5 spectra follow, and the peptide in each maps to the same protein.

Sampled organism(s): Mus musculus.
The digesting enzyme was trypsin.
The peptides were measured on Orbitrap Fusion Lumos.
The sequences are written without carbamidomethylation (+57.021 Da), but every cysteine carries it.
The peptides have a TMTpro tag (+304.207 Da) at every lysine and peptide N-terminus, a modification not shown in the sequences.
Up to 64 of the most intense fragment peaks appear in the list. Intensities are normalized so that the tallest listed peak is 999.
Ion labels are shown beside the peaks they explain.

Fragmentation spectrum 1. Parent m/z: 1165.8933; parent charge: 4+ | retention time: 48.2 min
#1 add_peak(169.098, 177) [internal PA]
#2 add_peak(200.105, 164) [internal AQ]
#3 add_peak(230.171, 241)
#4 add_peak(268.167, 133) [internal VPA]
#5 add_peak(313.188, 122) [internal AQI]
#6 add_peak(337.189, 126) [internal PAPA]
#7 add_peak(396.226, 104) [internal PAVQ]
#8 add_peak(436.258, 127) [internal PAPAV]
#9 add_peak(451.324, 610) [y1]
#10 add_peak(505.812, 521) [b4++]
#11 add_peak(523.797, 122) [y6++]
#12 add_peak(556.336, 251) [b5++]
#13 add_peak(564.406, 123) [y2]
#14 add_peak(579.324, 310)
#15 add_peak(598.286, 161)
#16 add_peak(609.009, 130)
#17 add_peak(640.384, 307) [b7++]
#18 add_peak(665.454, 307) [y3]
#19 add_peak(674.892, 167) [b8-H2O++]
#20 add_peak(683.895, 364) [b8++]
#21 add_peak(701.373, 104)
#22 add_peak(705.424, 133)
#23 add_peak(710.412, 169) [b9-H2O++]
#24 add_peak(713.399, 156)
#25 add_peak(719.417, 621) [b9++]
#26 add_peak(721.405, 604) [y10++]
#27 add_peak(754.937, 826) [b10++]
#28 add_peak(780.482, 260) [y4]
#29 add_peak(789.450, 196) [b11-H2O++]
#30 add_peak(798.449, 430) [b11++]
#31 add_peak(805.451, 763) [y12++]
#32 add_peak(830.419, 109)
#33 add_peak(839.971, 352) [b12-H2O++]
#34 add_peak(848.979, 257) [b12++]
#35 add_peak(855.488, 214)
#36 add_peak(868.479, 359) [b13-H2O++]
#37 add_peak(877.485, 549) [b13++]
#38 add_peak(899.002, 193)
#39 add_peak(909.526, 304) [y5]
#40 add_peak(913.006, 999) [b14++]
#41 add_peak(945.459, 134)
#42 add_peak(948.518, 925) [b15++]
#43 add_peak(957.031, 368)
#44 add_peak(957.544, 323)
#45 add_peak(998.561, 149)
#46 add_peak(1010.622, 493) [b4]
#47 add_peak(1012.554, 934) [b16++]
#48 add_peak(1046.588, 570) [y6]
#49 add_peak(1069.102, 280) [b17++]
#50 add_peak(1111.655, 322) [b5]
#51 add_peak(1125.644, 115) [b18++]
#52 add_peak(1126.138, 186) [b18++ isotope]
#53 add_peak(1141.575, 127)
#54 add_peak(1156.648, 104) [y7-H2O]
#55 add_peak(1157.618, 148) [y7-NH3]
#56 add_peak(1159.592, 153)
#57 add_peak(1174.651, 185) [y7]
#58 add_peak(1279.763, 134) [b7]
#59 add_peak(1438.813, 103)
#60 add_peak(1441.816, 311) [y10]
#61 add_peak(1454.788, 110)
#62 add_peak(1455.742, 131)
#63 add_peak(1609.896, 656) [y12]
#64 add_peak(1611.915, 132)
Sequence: TKGDTPASAASTGAAQIISAAGDTLSVPAPAVQHEDTIK (near certain, 99%)

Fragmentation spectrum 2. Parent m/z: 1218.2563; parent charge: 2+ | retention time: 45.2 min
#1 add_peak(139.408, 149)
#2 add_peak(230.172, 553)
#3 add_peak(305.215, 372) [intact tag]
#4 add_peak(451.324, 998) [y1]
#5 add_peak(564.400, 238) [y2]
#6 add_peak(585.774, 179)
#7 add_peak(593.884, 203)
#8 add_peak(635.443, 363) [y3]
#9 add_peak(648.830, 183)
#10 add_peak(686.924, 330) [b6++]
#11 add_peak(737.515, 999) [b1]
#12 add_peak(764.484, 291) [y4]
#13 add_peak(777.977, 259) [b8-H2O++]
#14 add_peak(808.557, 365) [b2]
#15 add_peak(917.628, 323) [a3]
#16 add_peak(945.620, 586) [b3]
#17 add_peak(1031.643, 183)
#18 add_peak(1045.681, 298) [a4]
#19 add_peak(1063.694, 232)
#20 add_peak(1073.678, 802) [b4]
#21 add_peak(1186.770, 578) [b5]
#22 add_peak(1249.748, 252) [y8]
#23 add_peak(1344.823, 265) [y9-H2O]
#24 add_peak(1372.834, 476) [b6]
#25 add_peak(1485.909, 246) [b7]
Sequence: KAHQLWLSVEALK (near certain, 99%)

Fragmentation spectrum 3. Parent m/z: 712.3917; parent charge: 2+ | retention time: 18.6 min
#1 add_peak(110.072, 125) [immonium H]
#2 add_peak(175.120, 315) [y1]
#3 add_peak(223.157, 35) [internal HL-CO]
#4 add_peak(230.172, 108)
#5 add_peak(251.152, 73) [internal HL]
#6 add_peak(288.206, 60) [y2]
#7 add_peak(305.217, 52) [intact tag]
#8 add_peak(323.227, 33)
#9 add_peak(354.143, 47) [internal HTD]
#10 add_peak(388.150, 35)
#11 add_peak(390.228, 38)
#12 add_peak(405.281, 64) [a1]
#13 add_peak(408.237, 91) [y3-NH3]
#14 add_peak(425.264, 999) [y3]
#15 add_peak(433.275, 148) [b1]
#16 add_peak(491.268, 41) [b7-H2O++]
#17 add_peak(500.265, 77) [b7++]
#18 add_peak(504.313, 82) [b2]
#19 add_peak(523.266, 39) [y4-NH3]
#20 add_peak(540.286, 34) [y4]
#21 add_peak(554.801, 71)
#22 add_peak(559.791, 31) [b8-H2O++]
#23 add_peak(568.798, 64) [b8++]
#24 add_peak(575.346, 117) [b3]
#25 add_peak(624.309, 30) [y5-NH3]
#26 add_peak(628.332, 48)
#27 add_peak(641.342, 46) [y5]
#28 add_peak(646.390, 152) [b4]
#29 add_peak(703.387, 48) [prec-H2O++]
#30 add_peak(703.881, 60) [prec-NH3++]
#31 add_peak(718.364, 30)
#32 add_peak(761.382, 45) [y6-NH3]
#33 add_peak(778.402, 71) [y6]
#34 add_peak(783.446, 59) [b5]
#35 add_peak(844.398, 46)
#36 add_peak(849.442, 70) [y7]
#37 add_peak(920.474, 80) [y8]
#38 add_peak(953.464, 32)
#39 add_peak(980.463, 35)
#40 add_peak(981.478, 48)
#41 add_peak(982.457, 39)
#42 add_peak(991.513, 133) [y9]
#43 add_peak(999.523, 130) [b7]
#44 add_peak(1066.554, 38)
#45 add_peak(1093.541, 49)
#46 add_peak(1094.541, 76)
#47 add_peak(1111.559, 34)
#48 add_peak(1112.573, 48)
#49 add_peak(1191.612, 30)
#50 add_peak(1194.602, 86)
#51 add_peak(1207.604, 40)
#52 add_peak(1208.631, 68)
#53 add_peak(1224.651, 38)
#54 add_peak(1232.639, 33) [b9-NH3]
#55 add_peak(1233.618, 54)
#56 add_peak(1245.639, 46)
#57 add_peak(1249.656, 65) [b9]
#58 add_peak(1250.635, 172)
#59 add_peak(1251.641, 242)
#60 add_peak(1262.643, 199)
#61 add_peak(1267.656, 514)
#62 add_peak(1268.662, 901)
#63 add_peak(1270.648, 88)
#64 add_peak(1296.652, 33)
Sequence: QAAAHTDHLR (near certain, 99%)

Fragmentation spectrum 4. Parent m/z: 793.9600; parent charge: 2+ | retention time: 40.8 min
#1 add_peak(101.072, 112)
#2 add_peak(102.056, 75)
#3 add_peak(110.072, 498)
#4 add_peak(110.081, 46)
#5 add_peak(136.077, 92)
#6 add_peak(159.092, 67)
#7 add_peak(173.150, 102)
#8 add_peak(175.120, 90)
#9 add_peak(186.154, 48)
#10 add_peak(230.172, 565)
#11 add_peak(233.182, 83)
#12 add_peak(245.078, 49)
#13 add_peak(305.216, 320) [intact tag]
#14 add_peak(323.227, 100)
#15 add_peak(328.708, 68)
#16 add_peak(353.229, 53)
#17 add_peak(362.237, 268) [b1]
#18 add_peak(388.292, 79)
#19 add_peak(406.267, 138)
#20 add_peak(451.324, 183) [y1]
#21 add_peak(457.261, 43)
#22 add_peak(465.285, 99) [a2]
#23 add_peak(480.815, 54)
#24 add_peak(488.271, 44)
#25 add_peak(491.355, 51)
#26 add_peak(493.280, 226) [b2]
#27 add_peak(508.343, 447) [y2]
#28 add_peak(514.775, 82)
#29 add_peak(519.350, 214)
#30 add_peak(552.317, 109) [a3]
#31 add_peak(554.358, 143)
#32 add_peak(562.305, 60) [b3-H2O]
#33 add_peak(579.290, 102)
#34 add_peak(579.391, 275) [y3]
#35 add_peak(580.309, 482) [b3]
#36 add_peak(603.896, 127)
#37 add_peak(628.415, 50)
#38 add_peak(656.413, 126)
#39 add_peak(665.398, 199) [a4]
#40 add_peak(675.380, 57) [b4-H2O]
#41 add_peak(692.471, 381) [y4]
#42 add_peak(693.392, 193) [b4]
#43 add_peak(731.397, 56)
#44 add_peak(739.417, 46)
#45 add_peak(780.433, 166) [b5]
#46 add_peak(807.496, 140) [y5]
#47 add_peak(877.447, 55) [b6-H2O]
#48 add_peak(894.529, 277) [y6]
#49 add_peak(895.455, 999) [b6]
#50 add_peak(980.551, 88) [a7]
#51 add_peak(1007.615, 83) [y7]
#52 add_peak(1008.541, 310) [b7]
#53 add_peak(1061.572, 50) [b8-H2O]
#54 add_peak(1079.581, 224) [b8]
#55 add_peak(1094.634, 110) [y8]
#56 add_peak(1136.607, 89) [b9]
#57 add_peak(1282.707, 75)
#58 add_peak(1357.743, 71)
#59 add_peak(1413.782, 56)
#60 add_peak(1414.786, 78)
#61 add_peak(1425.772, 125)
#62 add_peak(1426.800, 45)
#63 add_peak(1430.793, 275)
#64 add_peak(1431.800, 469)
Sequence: GMSISDLAGK (near certain, 99%)

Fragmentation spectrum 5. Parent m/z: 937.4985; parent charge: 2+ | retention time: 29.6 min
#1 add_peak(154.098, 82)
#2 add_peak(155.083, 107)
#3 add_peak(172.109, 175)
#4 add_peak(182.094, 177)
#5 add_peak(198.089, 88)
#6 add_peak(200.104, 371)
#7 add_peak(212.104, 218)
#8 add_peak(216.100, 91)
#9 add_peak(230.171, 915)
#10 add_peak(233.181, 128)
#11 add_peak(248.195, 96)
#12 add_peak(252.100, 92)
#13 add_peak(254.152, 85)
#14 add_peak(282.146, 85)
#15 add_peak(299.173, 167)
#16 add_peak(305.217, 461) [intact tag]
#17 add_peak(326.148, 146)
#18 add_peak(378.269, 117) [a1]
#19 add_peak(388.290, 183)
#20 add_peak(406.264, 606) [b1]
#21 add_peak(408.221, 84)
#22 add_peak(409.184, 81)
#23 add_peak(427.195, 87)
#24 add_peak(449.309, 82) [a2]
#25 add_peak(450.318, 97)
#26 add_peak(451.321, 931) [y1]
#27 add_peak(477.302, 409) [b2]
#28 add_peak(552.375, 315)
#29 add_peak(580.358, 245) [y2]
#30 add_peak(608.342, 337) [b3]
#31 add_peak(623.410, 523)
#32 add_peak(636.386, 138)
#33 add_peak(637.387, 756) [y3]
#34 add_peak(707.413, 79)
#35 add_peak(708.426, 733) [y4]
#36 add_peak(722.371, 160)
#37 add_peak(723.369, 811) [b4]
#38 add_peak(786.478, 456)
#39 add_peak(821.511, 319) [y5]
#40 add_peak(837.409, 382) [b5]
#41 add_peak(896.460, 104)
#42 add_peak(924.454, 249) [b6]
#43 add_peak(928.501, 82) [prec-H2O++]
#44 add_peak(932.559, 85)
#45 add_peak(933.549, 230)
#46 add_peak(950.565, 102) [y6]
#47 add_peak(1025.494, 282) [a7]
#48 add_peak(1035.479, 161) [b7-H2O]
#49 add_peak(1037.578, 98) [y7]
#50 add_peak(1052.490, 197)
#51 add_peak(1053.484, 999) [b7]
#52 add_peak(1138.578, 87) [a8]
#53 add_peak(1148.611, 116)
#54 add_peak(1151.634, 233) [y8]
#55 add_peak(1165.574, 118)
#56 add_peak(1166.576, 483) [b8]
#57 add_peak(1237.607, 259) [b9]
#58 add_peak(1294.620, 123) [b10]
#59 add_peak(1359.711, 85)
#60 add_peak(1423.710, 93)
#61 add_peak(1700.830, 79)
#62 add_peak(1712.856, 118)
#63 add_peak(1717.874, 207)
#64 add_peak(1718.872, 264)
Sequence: TAMDNSEIAGEK (near certain, 99%)

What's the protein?
MICOS complex subunit Mic60 (Immt, Q8CAQ8).

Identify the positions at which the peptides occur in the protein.
TKGDTPASAASTGAAQIISAAGDTLSVPAPAVQHEDTIK (131-169), TAMDNSEIAGEK (257-268), GMSISDLAGK (385-394), QAAAHTDHLR (485-494), KAHQLWLSVEALK (564-576).

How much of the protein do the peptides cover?
84 of 757 residues (11%).